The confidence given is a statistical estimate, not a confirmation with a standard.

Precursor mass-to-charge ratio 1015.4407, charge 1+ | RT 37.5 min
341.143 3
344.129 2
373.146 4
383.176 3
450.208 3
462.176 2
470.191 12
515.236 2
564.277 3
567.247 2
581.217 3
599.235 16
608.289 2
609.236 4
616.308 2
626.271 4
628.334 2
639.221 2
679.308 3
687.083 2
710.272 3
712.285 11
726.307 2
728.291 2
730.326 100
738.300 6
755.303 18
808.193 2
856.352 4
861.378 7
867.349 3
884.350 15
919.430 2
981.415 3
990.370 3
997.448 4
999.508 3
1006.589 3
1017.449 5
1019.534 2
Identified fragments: int(PDQ) (341.143); int(MPD) (344.129); b4 (383.176); int(PDQE) (470.191); int(PDQEE) (599.235); b6-NH3 (609.236); b6 (626.271); y6 (730.326); b7 (755.303); a8 (856.352); y7 (861.378); b8 (884.350); parent-H2O (997.448)
Best match: GPMPDQEEL (prob. 0.99)
Mods: none; Molecular formula: C42H66N10O17S; Theoretical neutral mass: 1014.4328 Da; Backbone bonds with an ion: 6 of 8; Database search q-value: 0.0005; Protein's organism: Homo sapiens; Precursor neutral mass: 1014.433 Da

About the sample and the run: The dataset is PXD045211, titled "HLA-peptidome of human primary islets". The biological source of the sample is Homo sapiens. Experimental condition: material: pancreatic islets; clinical group: non-diabetic donor; treatment: none (untreated); extract: HLA class I-bound peptides (W6/32 immunoprecipitation). Peptides analyzed as is, no protease digest. Source instrument: timsTOF SCP.